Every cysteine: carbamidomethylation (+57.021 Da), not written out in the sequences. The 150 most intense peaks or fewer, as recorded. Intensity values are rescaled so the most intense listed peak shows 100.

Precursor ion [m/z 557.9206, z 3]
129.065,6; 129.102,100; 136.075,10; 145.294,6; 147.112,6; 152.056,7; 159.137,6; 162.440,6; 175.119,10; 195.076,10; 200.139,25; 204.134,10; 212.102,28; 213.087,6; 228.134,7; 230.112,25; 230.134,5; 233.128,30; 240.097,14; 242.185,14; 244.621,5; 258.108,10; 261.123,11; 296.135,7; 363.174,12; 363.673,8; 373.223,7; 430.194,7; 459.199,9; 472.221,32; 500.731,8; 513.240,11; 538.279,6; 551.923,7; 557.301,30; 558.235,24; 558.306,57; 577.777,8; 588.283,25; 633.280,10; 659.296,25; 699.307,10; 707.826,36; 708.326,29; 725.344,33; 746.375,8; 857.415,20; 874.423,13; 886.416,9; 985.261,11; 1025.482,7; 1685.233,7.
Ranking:
#1 QEPYESNVHGNQNR | 0.99
PTMs: none; Elemental formula: C68H102N24O26; Share of listed intensity explained: 37%; Bonds covered: 6 of 13; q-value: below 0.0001
Peak assignments:
| m/z | ion |
|---|---|
| 707.826 | y12^2+ |
| 725.344 | y6 |
| 472.221 | y12^3+ |
| 708.326 | y12^2+ 13C |
| 659.296 | y11^2+ |
| 588.283 | y5 |
| 230.112 | a2 |
| 240.097 | b2-18 |
| 363.174 | y6^2+ |
| 513.240 | y9^2+ |
| 258.108 | b2 |
| 175.119 | y1 |
| 699.307 | y12-17^2+ |
| 136.075 | imm(Y) |
| 363.673 | y6^2+ 13C |
| 430.194 | int ESNV |
| 551.923 | p-18^3+ |
| 1025.482 | y9 |

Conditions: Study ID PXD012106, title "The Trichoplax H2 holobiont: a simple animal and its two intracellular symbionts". The sample was prepared from Trichoplax sp. H2. The sample: material: whole animals. The digesting enzyme was trypsin. The fragmentation method was HCD, and the measurements were made on Q Exactive.